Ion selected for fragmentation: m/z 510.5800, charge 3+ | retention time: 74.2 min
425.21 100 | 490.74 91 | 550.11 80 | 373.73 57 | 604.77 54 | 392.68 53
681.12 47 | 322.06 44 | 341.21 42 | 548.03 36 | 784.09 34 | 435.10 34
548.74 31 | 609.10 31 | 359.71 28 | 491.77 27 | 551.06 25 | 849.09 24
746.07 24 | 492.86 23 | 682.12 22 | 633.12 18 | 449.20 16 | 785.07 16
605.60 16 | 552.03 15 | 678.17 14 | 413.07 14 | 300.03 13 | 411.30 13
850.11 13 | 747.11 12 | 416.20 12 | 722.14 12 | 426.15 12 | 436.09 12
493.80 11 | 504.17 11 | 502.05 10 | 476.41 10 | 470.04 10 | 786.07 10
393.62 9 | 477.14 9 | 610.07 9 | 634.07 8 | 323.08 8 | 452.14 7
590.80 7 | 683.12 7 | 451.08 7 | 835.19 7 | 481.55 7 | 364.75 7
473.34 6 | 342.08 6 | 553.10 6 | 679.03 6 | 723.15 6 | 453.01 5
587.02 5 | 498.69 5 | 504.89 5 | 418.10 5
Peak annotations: 322.06 -> y2, 341.21 -> y5^2, 373.73 -> b6^2, 392.68 -> y6^2, 416.20 -> b7-H2O^2, 418.10 -> y3-NH3, 425.21 -> b7^2, 435.10 -> y3, 436.09 -> y3 13C, 449.20 -> y7^2, 481.55 -> b8-H2O^2, 490.74 -> b8^2, 504.17 -> b4, 548.03 -> b9^2, 550.11 -> y4, 551.06 -> y4 13C, 604.77 -> b10^2, 633.12 -> b5, 634.07 -> b5 13C, 678.17 -> b11^2, 681.12 -> y5, 682.12 -> y5 13C, 784.09 -> y6, 785.07 -> y6 13C
Sequences that fit:
* ARFEELCMDLFR, near certain
Calculated mass: 1528.7167 Da
Precursor mass error: +1.0 ppm
Residues whose order the peaks leave open: A1-E4

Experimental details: Untargeted LC-MS runs of samples labelled Opuntia (prickly pear cactus), in two groups coded E and EndoR that were acquired on different occasions. Proteins were cut into peptides with trypsin. The fragments were produced by CID. Low-resolution MS/MS; allow 0.5 m/z on fragment masses.